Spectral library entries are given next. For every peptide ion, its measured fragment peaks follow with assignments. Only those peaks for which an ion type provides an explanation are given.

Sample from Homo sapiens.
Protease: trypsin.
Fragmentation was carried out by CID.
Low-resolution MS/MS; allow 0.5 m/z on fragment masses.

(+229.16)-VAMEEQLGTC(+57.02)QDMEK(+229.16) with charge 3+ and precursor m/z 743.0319
• 376.2=100 y1
• 377.2=20 y1 isotope
• 487.3=11 y2-H2O
• 505.2=78 y2
• 506.3=31 y2 isotope
• 531.2=13 b3
• 636.2=53 y3
• 637.3=18 y3 isotope
• 655.7=17 y9++
• 751.3=35 y4
• 784.2=9 y11++
• 862.4=60 b13++
• 879.3=22 y5
• 917.3=58 b6 or b14-H2O++
• 1030.4=52 b7
• 1039.3=14 y6
• 1188.5=13 b9
• 1197.4=10 y8
Confidence in the match: near certain, 99%

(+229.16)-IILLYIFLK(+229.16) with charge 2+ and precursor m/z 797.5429
• 343.1=18 b1
• 376.2=100 y1
• 377.0=18 y1 isotope
• 456.0=39 b2
• 489.3=52 y2
• 490.2=15 y2 isotope
• 569.3=63 b3
• 570.4=23 b3 isotope
• 636.3=59 y3
• 637.4=25 y3 isotope
• 682.4=74 b4
• 683.4=26 b4 isotope
• 749.3=41 y4
• 912.4=88 y5
• 913.4=19 y5 isotope
• 1025.5=26 y6
• 1251.6=40 y8
• 1252.7=32 y8 isotope
Confidence in the match: near certain, 99%

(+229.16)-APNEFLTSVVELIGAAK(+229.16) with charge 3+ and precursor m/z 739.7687
• 376.2=46 y1
• 377.1=10 y1 isotope
• 429.2=4 y2-H2O
• 430.3=1 y2-H2O isotope
• 447.3=40 y2
• 448.3=11 y2 isotope
• 518.3=28 y3
• 519.3=9 y3 isotope
• 557.2=4 y4-H2O
• 558.2=1 y4-H2O isotope
• 575.2=55 y4
• 576.3=23 y4 isotope
• 586.0=11 b9-H2O++
• 594.6=2 b9++
• 644.6=15 b10++
• 688.4=7 y5
• 709.2=33 b11++
• 765.7=65 b12++
• 822.3=100 b13++
• 850.9=75 b14++
• 886.4=89 b15++
• 922.0=66 b16++
• 930.7=2 y7
• 1029.6=1 y8
Confidence in the match: near certain, 99%

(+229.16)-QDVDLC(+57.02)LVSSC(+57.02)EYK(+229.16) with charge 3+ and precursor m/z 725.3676
• 376.3=68 y1
• 377.3=9 y1 isotope
• 414.8=9 y4++
• 473.2=2 b2
• 480.8=14 b6++
• 501.9=16 y6++
• 537.4=51 b7++
• 539.3=61 y2
• 540.3=12 y2 isotope
• 551.4=8 y7++
• 586.9=100 b8++
• 607.8=4 y8++
• 621.5=19 b9-H2O++
• 630.4=46 b9++
• 664.9=37 b10-H2O++
• 668.3=38 y3
• 669.4=6 y3 isotope
• 673.7=6 b10++
• 687.5=11 b4 or y9++
• 744.9=9 b11-H2O++ or y10++
• 800.4=16 b5
• 801.5=4 b5 isotope
• 818.5=16 b12++
• 828.3=35 y4
• 829.4=6 y4 isotope
• 897.3=3 y5-H2O
• 900.1=41 b13++
• 915.3=22 y5
• 960.4=17 b6
• 961.4=4 b6 isotope
• 984.4=6 y6-H2O
• 1002.4=40 y6
• 1003.4=11 y6 isotope
• 1073.4=19 b7
• 1074.5=7 b7 isotope
• 1101.5=5 y7
• 1172.6=47 b8
• 1173.8=14 b8 isotope
• 1259.6=7 b9
• 1260.7=3 b9 isotope
• 1346.7=5 b10
Confidence in the match: near certain, 99%

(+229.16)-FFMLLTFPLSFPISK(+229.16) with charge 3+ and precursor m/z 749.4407
• 337.4=14 y4++
• 376.1=29 y1
• 463.3=11 y2
• 556.6=26 b7-H2O++ or b7-NH3++
• 559.5=18 y8++
• 576.1=4 y3
• 670.4=10 b9++
• 673.2=100 y4
• 674.3=55 y4 isotope
• 705.2=10 b10-H2O++ or b10-NH3++
• 714.0=12 b10++
• 778.5=28 b11-H2O++
• 820.3=14 y5
• 821.3=7 y5 isotope
• 881.3=4 b5
• 907.4=4 y6
• 936.3=14 b14++
• 982.5=3 b6
• 1129.5=12 b7
Confidence in the match: near certain, 99%